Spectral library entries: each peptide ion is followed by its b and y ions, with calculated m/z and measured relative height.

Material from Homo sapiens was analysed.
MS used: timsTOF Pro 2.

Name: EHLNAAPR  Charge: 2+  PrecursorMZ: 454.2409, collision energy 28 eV
267.109: 10 = b(2), 272.172: 29 = y(2), 380.193: 29 = b(3), 414.246: 41 = y(4), 528.289: 50 = y(5), 636.310: 23 = b(6), 641.373: 100 = y(6)

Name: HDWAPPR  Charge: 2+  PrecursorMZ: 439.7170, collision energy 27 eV
253.093: 72 = b(2), 272.172: 35 = y(2), 369.224: 72 = y(3), 439.172: 52 = b(3), 440.262: 55 = y(4), 510.210: 34 = b(4), 607.262: 48 = b(5), 626.341: 74 = y(5)
741.368: 100 = y(6)

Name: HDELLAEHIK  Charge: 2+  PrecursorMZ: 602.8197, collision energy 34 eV
253.093: 86 = b(2), 260.197: 59 = y(2), 382.136: 32 = b(3), 397.256: 100 = y(3), 495.220: 77 = b(4), 526.298: 21 = y(4), 597.336: 32 = y(5), 608.304: 41 = b(5)
679.341: 65 = b(6), 710.420: 75 = y(6), 808.384: 92 = b(7), 823.504: 12 = y(7), 945.442: 24 = b(8), 952.546: 12 = y(8), 1058.526: 31 = b(9), 1067.573: 42 = y(9)

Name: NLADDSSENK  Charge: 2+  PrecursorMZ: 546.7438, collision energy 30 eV
228.134: 6 = b(2), 261.156: 20 = y(2), 299.171: 3 = b(3), 390.198: 12 = y(3), 414.198: 6 = b(4), 477.230: 20 = y(4), 529.225: 10 = b(5), 564.262: 33 = y(5)
679.289: 6 = y(6), 794.316: 31 = y(7), 865.353: 100 = y(8), 978.437: 9 = y(9)

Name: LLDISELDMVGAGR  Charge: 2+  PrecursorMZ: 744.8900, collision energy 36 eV
232.140: 11 = y(2), 303.178: 25 = y(3), 342.202: 100 = b(3), 360.199: 38 = y(4), 455.286: 69 = b(4), 459.267: 41 = y(5), 542.318: 19 = b(5), 590.308: 19 = y(6)
671.361: 12 = b(6), 705.335: 56 = y(7), 784.445: 22 = b(7), 818.419: 25 = y(8), 899.472: 5 = b(8), 947.461: 5 = y(9), 1030.513: 6 = b(9), 1034.494: 39 = y(10)
1147.578: 7 = y(11), 1262.604: 6 = y(12)

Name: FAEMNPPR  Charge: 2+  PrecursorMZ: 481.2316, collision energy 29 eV
219.113: 44 = b(2), 272.172: 36 = y(2), 348.155: 32 = b(3), 369.224: 74 = y(3), 483.267: 67 = y(4), 614.308: 55 = y(5), 743.350: 100 = y(6), 814.388: 74 = y(7)

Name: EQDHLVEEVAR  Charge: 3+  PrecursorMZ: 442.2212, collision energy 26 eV
246.156: 53 = y(2), 345.224: 100 = y(3), 474.267: 54 = y(4), 510.194: 37 = b(4), 598.307: 36 = y(10)²⁺, 603.310: 41 = y(5), 623.278: 26 = b(5), 702.378: 13 = y(6)
815.462: 28 = y(7), 851.389: 12 = b(7)

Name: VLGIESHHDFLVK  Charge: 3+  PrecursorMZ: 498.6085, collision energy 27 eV
379.713: 100 = y(6)²⁺, 448.243: 46 = y(7)²⁺, 506.334: 13 = y(4), 556.280: 42 = y(9)²⁺, 612.822: 30 = y(10)²⁺, 621.361: 72 = y(5), 641.333: 63 = y(11)²⁺, 697.875: 58 = y(12)²⁺
758.420: 14 = y(6), 982.510: 53 = y(8)

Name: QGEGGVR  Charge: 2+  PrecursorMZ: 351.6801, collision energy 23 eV
274.187: 16 = y(2), 331.209: 45 = y(3), 388.230: 100 = y(4), 429.173: 23 = b(5), 517.273: 55 = y(5), 574.294: 38 = y(6)

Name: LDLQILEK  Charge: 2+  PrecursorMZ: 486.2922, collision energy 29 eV
229.118: 34 = b(2), 276.155: 28 = y(2), 342.202: 17 = b(3), 389.239: 100 = y(3), 470.261: 43 = b(4), 502.324: 42 = y(4), 583.345: 29 = b(5), 630.382: 50 = y(5)
743.466: 71 = y(6), 858.493: 37 = y(7)

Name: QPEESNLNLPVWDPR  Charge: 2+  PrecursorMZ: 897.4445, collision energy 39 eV
272.172: 100 = y(2), 387.199: 35 = y(3), 484.204: 35 = b(4), 573.278: 62 = y(4), 672.346: 37 = y(5), 769.399: 94 = y(6), 882.483: 55 = y(7), 996.526: 63 = y(8)
1025.490: 38 = b(9)